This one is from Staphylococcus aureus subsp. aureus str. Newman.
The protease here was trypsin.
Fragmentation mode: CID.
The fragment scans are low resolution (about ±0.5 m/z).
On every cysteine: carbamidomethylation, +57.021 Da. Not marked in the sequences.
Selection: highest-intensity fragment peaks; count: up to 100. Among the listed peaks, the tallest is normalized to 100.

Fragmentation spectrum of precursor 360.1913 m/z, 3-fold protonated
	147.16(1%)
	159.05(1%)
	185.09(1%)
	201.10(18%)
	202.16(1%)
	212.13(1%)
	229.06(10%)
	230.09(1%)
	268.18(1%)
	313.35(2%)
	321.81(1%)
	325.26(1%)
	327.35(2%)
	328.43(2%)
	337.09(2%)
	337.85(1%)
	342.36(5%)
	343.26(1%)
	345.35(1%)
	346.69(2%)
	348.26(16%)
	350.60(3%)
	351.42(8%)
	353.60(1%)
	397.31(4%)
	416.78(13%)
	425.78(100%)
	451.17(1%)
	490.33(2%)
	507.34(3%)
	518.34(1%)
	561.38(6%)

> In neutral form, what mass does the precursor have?
1077.552 Da, from (m/z − 1.00728) × 3.

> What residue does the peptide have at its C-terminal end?
Arginine, written R.

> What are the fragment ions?
397.31: y6^2
425.78: y7^2
229.06: b2
561.38: y4-17
416.78: y7-18^2
201.10: a2

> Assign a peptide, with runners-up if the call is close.
DLGTNK[Label:13C(6)15N(2)]EQR[Label:13C(6)15N(4)]
Estimated probability: 0.98

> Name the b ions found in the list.
b2.

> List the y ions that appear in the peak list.
y6 and y7.

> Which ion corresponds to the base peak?
Peak at m/z 425.78, assigned y7^2: the last 7 residues (GTNKEQR), charge 2+.

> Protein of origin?
Chaperone protein DnaK (dnaK, A6QHC3), residues 460 to 468.